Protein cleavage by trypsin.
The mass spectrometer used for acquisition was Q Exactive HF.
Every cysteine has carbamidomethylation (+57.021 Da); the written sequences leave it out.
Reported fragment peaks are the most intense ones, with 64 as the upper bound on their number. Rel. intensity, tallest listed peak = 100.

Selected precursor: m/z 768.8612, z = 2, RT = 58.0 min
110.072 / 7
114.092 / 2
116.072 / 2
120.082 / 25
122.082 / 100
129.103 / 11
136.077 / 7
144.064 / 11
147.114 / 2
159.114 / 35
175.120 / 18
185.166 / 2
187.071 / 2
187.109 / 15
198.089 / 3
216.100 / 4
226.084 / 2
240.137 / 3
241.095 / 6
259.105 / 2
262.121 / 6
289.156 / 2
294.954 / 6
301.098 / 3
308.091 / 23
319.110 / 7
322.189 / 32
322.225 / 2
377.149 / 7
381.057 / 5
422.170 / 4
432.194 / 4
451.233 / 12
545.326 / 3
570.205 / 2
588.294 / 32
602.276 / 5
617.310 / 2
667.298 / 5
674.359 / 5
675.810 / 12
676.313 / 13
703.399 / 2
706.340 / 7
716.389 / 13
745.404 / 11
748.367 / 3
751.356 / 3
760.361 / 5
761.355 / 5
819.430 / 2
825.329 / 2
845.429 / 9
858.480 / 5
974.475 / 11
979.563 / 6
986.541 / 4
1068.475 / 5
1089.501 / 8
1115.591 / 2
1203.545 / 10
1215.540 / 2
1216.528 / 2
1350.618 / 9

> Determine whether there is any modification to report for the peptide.
No, there is none to report.

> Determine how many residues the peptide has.
Its length is 12 residues.

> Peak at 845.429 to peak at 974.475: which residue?
It works out to 129.046, which fits glutamate (E) (residue mass 129.043).

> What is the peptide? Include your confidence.
  SVFNDEEKHEFR, 99%

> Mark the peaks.
imm. H 110.072, imm. F 120.082, a2 159.114, y1 175.120, b2 187.109, int(FN) 262.121, y2 322.189, int(FND) 377.149, y3 451.233, y4 588.294, y9++ 602.276, y10-NH3++ 667.298, y10++ 675.810, y10++ iso1 676.313, y5 716.389, y6 845.429, y7 974.475, b9-H2O 1068.475, y8 1089.501, y9 1203.545, b10 1215.540, y10 1350.618

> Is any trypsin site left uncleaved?
Missed after K8; count 1.

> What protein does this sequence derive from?
Ricinusin, putative (IscW_ISCW023901, B7QMQ5, Ixodes scapularis), residues 92 to 103; it is shared, with other genes numbering 1.

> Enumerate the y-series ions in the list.
y1, y2, y3, y4, y5, y6, y7, y8, y9 and y10.

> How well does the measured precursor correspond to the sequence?
Since the calculated m/z is 768.8575, the error works out to +4.8 ppm.